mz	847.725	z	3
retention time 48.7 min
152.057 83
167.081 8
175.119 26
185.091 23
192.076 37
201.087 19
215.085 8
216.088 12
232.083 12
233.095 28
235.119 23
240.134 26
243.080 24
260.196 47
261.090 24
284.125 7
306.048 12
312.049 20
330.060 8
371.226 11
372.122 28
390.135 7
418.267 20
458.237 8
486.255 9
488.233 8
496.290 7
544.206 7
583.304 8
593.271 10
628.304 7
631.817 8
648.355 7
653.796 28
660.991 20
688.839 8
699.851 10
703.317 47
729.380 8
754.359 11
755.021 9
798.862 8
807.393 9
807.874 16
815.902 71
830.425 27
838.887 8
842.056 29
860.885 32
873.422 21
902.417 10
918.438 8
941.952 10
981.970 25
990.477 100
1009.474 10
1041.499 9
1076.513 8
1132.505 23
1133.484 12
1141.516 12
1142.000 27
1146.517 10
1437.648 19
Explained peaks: 233.095 is a2; 243.080 is b2-H2O; 260.196 is y2; 261.090 is b2; 371.226 is y3-H2O; 372.122 is b3-H2O; 390.135 is b3; 544.206 is b5-H2O; 842.056 is precursor-NH3(3+); 873.422 is y15(2+); 941.952 is y16(2+); 981.970 is y17-NH3(2+); 990.477 is y17(2+); 1076.513 is y19(2+)
Call: EMEATPHSGQC[+57.0215]NHGRPTYVELK
Confidence: 90%
Alternative assignments: nothing close
Modifications: carbamidomethylation on C11
Formula: C106H165N33O36S2
Share of listed intensity explained: 30%
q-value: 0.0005
Protein: DNA mismatch repair protein MutL (mutL, Q5LN50)
Species: Ruegeria pomeroyi
Neutral mass: 2540.153 Da

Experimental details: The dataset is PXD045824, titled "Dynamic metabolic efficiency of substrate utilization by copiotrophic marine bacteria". The study covers Alteromonas macleodii and Ruegeria pomeroyi DSS-3. Experimental condition: strain: DSS-3; material: cells; medium: glucose + acetate. Digestion of the proteins employed trypsin. The data come from Orbitrap Fusion.